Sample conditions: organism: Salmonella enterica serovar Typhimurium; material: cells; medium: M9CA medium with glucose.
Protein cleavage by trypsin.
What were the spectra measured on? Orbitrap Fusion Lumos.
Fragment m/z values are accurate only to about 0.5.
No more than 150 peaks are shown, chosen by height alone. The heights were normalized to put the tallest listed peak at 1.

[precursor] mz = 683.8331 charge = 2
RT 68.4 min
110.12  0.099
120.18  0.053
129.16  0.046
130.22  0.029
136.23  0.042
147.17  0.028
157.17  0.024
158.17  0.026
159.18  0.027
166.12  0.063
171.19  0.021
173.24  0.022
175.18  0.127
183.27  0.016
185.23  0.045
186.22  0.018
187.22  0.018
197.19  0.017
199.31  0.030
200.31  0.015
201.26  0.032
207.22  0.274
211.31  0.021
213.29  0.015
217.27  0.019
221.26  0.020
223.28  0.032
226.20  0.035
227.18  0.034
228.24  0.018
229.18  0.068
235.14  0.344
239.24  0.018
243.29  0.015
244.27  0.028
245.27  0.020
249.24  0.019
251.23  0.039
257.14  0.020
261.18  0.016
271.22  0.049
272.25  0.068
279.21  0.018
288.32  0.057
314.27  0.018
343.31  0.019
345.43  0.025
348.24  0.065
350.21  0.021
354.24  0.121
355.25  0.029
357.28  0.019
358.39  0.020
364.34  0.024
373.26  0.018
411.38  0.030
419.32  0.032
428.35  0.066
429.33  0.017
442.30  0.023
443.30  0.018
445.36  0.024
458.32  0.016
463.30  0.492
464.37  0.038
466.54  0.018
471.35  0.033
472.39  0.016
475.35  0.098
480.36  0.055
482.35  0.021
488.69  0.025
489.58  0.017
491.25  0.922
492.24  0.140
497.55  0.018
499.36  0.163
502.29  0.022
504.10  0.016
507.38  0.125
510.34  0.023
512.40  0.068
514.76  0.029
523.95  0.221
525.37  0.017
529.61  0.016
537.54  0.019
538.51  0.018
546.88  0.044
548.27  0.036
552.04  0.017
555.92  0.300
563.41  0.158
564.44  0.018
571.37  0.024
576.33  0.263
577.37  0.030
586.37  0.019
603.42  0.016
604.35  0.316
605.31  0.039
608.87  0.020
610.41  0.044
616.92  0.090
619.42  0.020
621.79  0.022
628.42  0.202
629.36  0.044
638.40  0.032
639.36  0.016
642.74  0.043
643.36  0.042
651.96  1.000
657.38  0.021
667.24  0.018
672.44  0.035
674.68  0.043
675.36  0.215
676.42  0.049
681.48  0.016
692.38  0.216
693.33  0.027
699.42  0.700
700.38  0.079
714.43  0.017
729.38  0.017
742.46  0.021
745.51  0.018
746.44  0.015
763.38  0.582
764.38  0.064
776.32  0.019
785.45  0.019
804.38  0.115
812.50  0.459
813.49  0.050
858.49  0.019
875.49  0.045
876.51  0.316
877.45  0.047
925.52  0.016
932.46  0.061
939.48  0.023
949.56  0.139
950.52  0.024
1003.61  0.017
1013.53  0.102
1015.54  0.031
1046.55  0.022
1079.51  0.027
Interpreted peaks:
175.18 → y1 +R
288.32 → y2 +L
563.41 → y5 +AGM[Oxidation]
692.38 → y6 +E
763.38 → y7 +A
876.51 → y8 +L
1013.53 → y9 +H
507.38 → y9^2+
555.92 → y10^2+ +P
354.24 → b3 +C[Pyro-carbamidomethyl]LP
491.25 → b4 +H
604.35 → b5 +L
804.38 → b7 +AE
875.49 → b8 +A
932.46 → b9 +G
1079.51 → b10 +M[Oxidation]
157.17 → y1-18
158.17 → y1-17
271.22 → y2-17
475.35 → y4-17
657.38 → b6-18
229.18 → a2
463.30 → a4
576.33 → a5
110.12 → Imm-H
355.25 → b3 isotope
564.44 → y5 isotope
605.31 → b5 isotope
693.33 → y6 isotope
764.38 → y7 isotope
877.45 → y8 isotope
Call: C[Pyro-carbamidomethyl]LPHLAEAGM[Oxidation]LR, 0.75; else another sequence or form, 0.25